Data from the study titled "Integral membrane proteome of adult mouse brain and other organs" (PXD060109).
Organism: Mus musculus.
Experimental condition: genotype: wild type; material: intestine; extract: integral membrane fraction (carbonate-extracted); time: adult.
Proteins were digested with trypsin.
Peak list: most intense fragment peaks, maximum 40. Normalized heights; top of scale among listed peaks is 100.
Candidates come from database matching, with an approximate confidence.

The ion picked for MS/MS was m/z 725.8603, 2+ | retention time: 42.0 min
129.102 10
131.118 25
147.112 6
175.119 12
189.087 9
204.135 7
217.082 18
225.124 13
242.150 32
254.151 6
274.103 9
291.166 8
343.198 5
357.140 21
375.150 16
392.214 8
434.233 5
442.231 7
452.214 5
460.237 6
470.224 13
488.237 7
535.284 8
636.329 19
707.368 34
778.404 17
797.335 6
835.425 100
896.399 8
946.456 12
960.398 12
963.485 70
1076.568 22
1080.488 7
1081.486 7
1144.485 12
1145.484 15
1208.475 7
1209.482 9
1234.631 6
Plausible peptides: {"SEGTLQGAATTSTAR": "99%"}
PTMs: none
Monoisotopic mass: 1449.7059 Da
Error: +0.1 ppm
Share of listed intensity explained: 65%
Bonds covered: 11 of 14
Observed mass: 1449.706 Da
Order taken from the database: S1-E2, S12-A14
Fragment ions: 175.119 [y(1)] | 189.087 [a(2)] | 217.082 [b(2)] | 274.103 [b(3)] | 357.140 [b(4)-H2O] | 375.150 [b(4)] | 434.233 [y(4)] | 460.237 [a(5)] | 470.224 [b(5)-H2O] | 488.237 [b(5)] | 535.284 [y(5)] | 636.329 [y(6)] | 707.368 [y(7)] | 778.404 [y(8)] | 835.425 [y(9)] | 946.456 [y(10)-NH3] | 963.485 [y(10)] | 1076.568 [y(11)] | 1234.631 [y(13)]
Looks chimeric with: LQTM[+15.9949]YEM[+15.9949]ETSGK (2+, m/z 725.32): 147.112 [y(1)] | 204.135 [y(2)] | 242.150 [b(2)] | 291.166 [y(3)] | 343.198 [b(3)] | 392.214 [y(4)] | 797.335 [y(7)] | 960.398 [y(8)] | 1208.475 [y(10)]